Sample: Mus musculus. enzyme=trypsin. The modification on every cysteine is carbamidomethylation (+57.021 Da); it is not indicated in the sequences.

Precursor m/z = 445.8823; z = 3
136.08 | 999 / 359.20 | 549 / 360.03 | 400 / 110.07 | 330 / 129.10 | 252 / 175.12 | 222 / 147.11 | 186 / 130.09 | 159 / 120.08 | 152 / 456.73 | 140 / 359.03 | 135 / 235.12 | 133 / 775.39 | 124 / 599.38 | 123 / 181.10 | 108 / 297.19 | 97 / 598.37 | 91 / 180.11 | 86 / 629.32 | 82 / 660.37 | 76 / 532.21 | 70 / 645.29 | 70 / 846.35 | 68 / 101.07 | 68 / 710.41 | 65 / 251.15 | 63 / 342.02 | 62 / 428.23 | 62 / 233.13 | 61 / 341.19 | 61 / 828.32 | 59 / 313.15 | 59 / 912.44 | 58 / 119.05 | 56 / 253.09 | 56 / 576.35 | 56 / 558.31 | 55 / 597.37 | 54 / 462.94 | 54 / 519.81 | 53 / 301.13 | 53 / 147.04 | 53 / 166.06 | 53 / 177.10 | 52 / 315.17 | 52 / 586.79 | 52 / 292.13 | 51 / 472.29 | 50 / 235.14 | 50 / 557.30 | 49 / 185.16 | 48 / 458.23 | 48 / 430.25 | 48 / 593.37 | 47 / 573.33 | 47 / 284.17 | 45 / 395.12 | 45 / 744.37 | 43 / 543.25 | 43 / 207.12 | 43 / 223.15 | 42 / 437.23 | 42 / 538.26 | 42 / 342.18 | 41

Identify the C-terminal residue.
Arginine (R).

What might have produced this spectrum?
YPYHDSTIPSR (99%)

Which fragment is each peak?
136.08 [imm. Y] | 359.20 [y3] | 110.07 [imm. H] | 175.12 [y1] | 456.73 [y8++] | 775.39 [y7] | 180.11 [y3++] | 660.37 [y6] | 846.35 [b7-H2O] | 233.13 [a2] | 341.19 [y3-H2O] | 912.44 [y8] | 253.09 [internal HD] | 301.13 [internal YH] | 586.79 [y10++] | 472.29 [y4] | 573.33 [y5] | 538.26 [y9++] | 342.18 [y3-NH3]

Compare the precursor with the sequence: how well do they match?
The computed m/z is 445.8824; the error is therefore -0.3 ppm.